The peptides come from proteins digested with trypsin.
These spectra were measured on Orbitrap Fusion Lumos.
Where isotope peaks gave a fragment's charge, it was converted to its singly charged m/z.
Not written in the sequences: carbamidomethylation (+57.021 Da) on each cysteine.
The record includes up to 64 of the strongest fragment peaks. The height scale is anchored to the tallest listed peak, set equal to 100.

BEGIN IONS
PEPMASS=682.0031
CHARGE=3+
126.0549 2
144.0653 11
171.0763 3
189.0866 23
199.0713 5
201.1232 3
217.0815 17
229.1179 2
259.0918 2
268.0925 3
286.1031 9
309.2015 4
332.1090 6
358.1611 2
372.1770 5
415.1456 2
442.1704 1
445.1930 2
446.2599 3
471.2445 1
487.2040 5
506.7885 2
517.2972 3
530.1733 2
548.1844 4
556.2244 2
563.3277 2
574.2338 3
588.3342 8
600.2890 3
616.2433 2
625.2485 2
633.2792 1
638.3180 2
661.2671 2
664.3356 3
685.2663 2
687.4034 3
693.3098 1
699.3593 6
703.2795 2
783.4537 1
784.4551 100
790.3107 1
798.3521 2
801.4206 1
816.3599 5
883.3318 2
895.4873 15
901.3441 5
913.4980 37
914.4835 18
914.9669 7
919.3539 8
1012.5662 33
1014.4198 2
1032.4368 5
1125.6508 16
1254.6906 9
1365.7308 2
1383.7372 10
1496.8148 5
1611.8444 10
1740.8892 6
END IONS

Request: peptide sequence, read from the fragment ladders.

Converting the precursor at m/z 682.0031 (3+) to neutral mass gives 2042.987 Da.

y series, C-terminal residue first, counted from water plus a proton (19.018):
y? 309.2015: +290.1837 = a gap of unknown composition
y? 446.2599: +137.0584 = H
y? 517.2972: +71.0373 = A
y? 588.3342: +71.0370 = A
y? 687.4034: +99.0692 = V
y? 784.4551: +97.0517 = P
y? 913.4980: +129.0429 = E
y? 1012.5662: +99.0682 = V
y? 1125.6508: +113.0846 = L/I
y? 1254.6906: +129.0398 = E
y? 1383.7372: +129.0466 = E
y? 1496.8148: +113.0776 = L/I
y? 1611.8444: +115.0296 = D
y? 1740.8892: +129.0448 = E
Spacing between the final y ion and MH+: 303.11 = a gap of unknown composition

In the b series, reading runs from the N-terminus and begins at a proton (1.007):
b2 217.0815: +216.0742 = a gap that could be D + T, or E + S
b? 548.1844: +331.1029 = a gap of unknown composition
b? 661.2671: +113.0827 = L/I
b? 790.3107: +129.0436 = E
b? 919.3539: +129.0432 = E
b? 1032.4368: +113.0829 = L/I

Joining the ladders at b 217.0815 and y 1740.8892: 87.03 = S

Sequence with mass gaps: <216.0742>SEDLEELVEPVAAH<290.1837>. Leu and Ile weigh the same, so both are written L.

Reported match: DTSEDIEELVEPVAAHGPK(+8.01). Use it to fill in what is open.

The gap of 216.0742 is DT, calculated 216.075.
The gap of 290.1837 is GPK(+8.01), calculated 290.183.
Whole peptide: calculated 2042.989 Da, measured 2042.987.

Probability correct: 99%
Fragment ions: 189.09 (a_2), 199.07 (b_2-H2O), 201.12 (int DI-CO), 217.08 (b_2), 229.12 (int DI), 259.09 (int EE), 286.10 (b_3-H2O), 309.20 (y_3), 332.11 (int SED), 358.16 (int EDI), 372.18 (int IEE), 415.15 (b_4-H2O), 445.19 (int SEDI), 446.26 (y_4), 471.24 (int EELV), 487.20 (int EDIE), 506.79 (y_10++), 517.30 (y_5), 530.17 (b_5-H2O), 548.18 (b_5), 563.33 (y_11++), 588.33 (y_6), 661.27 (b_6), 687.40 (y_7), 784.46 (y_8), 790.31 (b_7), 895.49 (y_9-H2O), 901.34 (b_8-H2O), 913.50 (y_9), 919.35 (b_8), 1012.57 (y_10), 1014.42 (b_9-H2O), 1032.44 (b_9), 1125.65 (y_11), 1254.69 (y_12), 1365.73 (y_13-H2O), 1383.74 (y_13), 1496.81 (y_14), 1611.84 (y_15), 1740.89 (y_16)